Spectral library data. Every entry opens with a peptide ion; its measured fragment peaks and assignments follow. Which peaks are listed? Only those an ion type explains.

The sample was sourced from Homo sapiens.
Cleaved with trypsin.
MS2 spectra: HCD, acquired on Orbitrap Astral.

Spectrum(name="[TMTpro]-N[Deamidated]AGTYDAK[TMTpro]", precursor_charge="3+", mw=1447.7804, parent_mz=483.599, data=[
    (136.075, 100, "immonium Y"),
    (141.065, 3, "int(GT-H2O)"),
    (159.076, 9, "int(GT)"),
    (187.071, 2, "int(DA)"),
    (251.102, 4, "int(YD-CO)"),
    (279.096, 11, "int(YD)"),
    (305.215, 9, "cleaved tag"),
    (380.146, 3, "int(TYD)"),
    (392.247, 4, "a1"),
    (420.241, 20, "b1"),
    (451.319, 57, "y1"),
    (463.284, 4, "a2"),
    (491.278, 15, "b2"),
    (520.302, 2, "a3"),
    (522.356, 39, "y2"),
    (548.298, 32, "b3"),
    (619.372, 6, "y3-H2O"),
    (621.349, 10, "a4"),
    (631.336, 29, "b4-H2O"),
    (637.384, 25, "y3"),
    (649.347, 47, "b4"),
    (800.447, 3, "y4"),
    (812.407, 5, "b5"),
    (927.437, 7, "b6")
])
Conf.: firm, 99%

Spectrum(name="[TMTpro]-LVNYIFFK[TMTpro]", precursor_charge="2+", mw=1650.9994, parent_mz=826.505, data=[
    (120.081, 13, "immonium F"),
    (305.214, 33, "cleaved tag"),
    (377.182, 7, "int(VNY)"),
    (390.302, 22, "a1"),
    (418.296, 100, "b1"),
    (451.318, 38, "y1"),
    (489.368, 7, "a2"),
    (517.366, 31, "b2"),
    (598.387, 36, "y2"),
    (631.406, 42, "b3"),
    (745.456, 59, "y3"),
    (766.474, 33, "a4"),
    (794.473, 42, "b4"),
    (907.556, 49, "b5"),
    (1021.603, 13, "y5"),
    (1054.624, 20, "b6"),
    (1135.646, 7, "y6")
])
Conf.: firm, 99%

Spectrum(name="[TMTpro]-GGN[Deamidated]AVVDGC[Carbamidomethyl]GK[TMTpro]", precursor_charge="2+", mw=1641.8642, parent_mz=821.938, data=[
    (305.216, 15, "cleaved tag"),
    (451.324, 20, "y1"),
    (534.283, 100, "b3"),
    (605.322, 20, "b4"),
    (704.387, 33, "b5"),
    (725.395, 50, "y4"),
    (803.463, 22, "b6"),
    (840.415, 72, "y5"),
    (918.499, 46, "b7"),
    (939.486, 15, "y6"),
    (1109.599, 20, "y8")
])
Conf.: firm, 98%

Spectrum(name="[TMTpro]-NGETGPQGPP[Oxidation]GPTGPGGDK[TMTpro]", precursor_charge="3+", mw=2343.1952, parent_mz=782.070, data=[
    (155.081, 45, "int(GP)"),
    (171.077, 17, "int(P[Oxidation]G)"),
    (226.119, 27, "int(PQ)"),
    (268.127, 29, "int(GPP[Oxidation])"),
    (389.223, 39, "y5²⁺"),
    (419.261, 14, "b1"),
    (451.319, 49, "y1"),
    (507.779, 24, "y8-H2O²⁺"),
    (516.784, 35, "y8²⁺"),
    (545.293, 14, "y9²⁺"),
    (566.342, 13, "y2"),
    (601.818, 33, "y10²⁺"),
    (605.317, 58, "b3"),
    (623.366, 33, "y3"),
    (650.344, 83, "y11²⁺"),
    (678.854, 19, "y12²⁺"),
    (680.390, 42, "y4"),
    (706.365, 36, "b4"),
    (745.384, 19, "b5-H2O"),
    (763.389, 84, "b5"),
    (776.390, 21, "p-NH3³⁺"),
    (777.442, 66, "y5"),
    (819.916, 17, "y15²⁺"),
    (834.460, 49, "y6"),
    (960.506, 25, "a7"),
    (971.467, 13, "b7-NH3"),
    (988.500, 100, "b7"),
    (1032.563, 52, "y8"),
    (1045.523, 70, "b8"),
    (1089.576, 18, "y9"),
    (1202.624, 37, "y10"),
    (1338.691, 12, "y12-H2O")
])
Conf.: good, 90%